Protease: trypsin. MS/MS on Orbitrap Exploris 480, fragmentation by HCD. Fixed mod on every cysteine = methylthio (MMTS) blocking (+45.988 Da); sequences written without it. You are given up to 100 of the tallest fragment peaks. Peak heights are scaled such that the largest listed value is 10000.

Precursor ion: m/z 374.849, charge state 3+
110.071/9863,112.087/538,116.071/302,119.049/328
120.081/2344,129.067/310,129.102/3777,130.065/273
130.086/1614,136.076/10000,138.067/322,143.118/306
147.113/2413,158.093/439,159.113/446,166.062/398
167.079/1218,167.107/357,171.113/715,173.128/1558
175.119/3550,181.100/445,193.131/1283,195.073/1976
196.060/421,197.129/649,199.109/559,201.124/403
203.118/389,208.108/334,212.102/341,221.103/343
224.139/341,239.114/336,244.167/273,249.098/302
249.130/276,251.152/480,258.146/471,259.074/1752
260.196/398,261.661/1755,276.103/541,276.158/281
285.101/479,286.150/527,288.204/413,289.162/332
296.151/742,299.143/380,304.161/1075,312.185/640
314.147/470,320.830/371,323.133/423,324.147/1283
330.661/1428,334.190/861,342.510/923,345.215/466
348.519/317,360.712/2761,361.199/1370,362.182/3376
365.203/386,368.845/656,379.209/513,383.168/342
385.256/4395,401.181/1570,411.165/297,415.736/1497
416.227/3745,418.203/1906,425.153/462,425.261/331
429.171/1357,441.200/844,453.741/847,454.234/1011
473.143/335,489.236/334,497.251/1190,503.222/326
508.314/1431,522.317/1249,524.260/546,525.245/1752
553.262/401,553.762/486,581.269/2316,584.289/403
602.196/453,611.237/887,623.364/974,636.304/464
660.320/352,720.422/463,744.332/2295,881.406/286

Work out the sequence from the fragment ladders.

The 3+ precursor at m/z 374.849 corresponds to a neutral mass of 1121.525 Da.

Starting from water plus a proton (19.018), the y series reads from the C-terminus:
y1 175.119: +156.101 = R
y2 304.161: +129.042 = E
y3 418.203: +114.042 = N
y4 581.269: +163.066 = Y
y5 744.332: +163.063 = Y
MH+ - last y ion: 378.20 = residues not identified by this step

Result: [378.20 Da]YYNER, incomplete where a mass is shown.

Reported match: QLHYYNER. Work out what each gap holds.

378.20: QLH, 378.202 by calculation
Calculated mass 1121.525 Da; observed 1121.525 Da.

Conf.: near certain
Marked peaks: 110.071 = imm. H; 112.087 = imm. R-NH3; 136.076 = imm. Y; 158.093 = y1-NH3; 175.119 = y1; 181.100 = b3-H2O++; 224.139 = b2-H2O; 286.150 = y2-H2O; 304.161 = y2; 361.199 = b3-H2O; 362.182 = b3-NH3; 368.845 = p-H2O+++; 379.209 = b3; 401.181 = y3-NH3; 418.203 = y3; 441.200 = y6++; 524.260 = b4-H2O; 525.245 = b4-NH3; 581.269 = y4; 744.332 = y5